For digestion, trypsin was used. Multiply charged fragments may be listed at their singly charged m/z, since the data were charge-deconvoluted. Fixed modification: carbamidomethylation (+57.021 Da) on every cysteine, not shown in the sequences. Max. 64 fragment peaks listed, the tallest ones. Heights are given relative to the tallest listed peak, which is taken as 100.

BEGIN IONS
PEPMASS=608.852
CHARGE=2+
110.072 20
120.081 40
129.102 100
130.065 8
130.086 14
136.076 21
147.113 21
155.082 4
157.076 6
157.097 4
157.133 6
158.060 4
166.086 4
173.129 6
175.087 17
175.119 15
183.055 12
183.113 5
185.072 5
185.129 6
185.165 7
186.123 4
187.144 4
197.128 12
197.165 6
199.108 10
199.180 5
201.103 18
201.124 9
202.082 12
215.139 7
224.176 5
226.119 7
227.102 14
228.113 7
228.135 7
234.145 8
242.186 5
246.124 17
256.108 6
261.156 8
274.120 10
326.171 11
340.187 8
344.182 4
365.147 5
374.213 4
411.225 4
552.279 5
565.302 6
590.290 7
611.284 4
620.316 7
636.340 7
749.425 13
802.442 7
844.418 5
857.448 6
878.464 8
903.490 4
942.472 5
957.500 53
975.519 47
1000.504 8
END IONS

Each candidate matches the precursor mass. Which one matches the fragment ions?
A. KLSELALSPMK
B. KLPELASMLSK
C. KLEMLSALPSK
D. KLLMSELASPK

B, which is KLPELASMLSK. The b and y ions that match come to 3 for A, 8 for B, 4 for C and 3 for D.

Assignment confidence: 99%
Assignments: y1-H2O = 129.102, y1-NH3 = 130.086, y1 = 147.113, b2-H2O = 224.176, y2 = 234.145, b2 = 242.186, internal-LPE = 340.187, internal-PELA = 411.225, y5 = 565.302, y6 = 636.340, y7 = 749.425, y8 = 878.464, y9-H2O = 957.500, y9 = 975.519